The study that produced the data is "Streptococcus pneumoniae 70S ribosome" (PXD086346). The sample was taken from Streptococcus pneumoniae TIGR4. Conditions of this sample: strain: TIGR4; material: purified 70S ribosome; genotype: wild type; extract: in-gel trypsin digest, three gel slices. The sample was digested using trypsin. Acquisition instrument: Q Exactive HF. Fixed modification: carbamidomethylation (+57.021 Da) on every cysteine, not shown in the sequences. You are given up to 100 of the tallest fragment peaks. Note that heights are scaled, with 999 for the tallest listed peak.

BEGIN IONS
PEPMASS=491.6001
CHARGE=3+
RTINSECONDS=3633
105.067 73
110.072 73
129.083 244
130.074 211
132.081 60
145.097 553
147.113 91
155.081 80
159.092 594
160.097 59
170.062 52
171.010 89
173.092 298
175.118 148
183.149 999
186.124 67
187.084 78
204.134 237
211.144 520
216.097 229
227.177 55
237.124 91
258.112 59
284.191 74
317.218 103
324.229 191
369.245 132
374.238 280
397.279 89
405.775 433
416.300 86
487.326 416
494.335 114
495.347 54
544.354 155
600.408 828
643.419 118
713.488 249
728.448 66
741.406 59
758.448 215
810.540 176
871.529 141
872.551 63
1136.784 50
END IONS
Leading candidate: EAWSQIDVQLKR (99%)
Chemical formula: C65H105N19O20
Calculated monoisotopic mass: 1471.7783 Da
Error: +0.1 ppm
Share of listed intensity explained: 20%
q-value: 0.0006
From protein: LemA protein (lemA, A0A0H2UQI3)
Residues: 32-43
Organism: Streptococcus pneumoniae
Identified fragments:
- 159.09: immonium W
- 160.10: immonium W isotope
- 173.09: a2+
- 175.12: y1+
- 416.30: y3+
- 544.35: y4+
- 643.42: y5+
- 758.45: y6+
- 871.53: y7+
Probably co-isolated: TAPIIIGIGK (2+), giving y1+ 147.11, y2+ 204.13, y3+ 317.22, y4+ 374.24, y6+ 600.41, y7+ 713.49, y8+ 810.54